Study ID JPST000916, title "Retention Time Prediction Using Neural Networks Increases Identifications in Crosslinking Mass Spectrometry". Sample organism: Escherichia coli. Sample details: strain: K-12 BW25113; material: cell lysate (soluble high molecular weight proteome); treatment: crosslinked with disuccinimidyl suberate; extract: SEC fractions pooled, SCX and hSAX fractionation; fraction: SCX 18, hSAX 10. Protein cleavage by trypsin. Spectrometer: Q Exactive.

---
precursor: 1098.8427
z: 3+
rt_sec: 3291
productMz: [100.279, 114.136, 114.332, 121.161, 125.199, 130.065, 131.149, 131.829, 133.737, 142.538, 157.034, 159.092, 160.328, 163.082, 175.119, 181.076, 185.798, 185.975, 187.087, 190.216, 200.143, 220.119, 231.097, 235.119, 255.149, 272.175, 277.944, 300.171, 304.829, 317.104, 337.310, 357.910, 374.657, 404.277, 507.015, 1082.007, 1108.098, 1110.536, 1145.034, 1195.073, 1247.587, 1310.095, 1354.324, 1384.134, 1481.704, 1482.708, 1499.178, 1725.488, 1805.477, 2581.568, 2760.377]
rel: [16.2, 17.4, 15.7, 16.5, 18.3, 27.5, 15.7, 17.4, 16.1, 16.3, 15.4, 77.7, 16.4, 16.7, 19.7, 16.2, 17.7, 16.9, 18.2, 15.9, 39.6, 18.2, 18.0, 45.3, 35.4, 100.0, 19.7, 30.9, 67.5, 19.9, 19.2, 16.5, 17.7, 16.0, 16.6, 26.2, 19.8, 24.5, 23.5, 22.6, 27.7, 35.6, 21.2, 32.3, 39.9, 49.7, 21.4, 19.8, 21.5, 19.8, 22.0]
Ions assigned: 175.119 -> y1; 1110.536 -> y11; 1247.587 -> y12; 1481.704 -> y14; 1145.034 -> y21 2+; 300.171 -> b2; 272.175 -> a2; 159.092 -> immonium W; 1482.708 -> y14 13C
Hits:
1. WLTEFDDVQAYC[Carbamidomethyl]TALPHHGGSGAC[Carbamidomethyl]YVALR [60%]
Neutral mass: 3293.506 Da